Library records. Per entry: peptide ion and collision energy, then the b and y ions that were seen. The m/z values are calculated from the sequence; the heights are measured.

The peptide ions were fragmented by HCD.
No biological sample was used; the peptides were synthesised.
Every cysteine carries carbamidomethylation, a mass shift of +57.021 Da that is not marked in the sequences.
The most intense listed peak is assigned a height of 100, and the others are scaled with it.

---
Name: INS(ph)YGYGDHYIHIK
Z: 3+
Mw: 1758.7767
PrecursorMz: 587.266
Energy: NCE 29
masses: [147.113,228.134,260.197,395.133,397.256,405.735,491.759,510.340,573.291,601.801,673.403,683.333,750.801,807.343,810.462,823.854,982.510,1145.574,1202.595]
heights: [51,56,60,14,44,21,26,25,32,100,37,67,11,11,23,36,35,11,22]
label: ["y1","b2","y2","b3","y3","y6²⁺","y8²⁺","y4","y9²⁺","y10²⁺","y5","y11²⁺","b12²⁺","b13²⁺","y6","y13²⁺","y8","y9","y10"]

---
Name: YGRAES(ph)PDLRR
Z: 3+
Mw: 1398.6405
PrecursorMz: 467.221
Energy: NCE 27
masses: [166.114,175.119,222.656,280.169,328.696,377.193,577.273,613.272,744.271,956.351]
heights: [1,4,100,1,63,2,3,1,2,6]
label: ["y2²⁺","y1","y3²⁺","y4²⁺","y5²⁺","b3","b5","b10²⁺","b6","b8"]

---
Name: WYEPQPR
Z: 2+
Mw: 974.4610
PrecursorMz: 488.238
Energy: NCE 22
masses: [175.119,249.145,272.172,350.150,400.230,479.193,497.283,626.326,789.389]
heights: [2,7,13,34,1,22,100,95,40]
label: ["y1","y4²⁺","y2","b2","y3","b3","y4","y5","y6"]

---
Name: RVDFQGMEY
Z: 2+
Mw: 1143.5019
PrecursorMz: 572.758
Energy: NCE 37
masses: [182.081,256.177,311.124,323.669,352.180,371.204,518.272,646.331,703.352,834.393,963.435]
heights: [59,3,2,4,4,43,21,20,100,33,21]
label: ["y1","b2","y2","b5²⁺","b6²⁺","b3","b4","b5","b6","b7","b8"]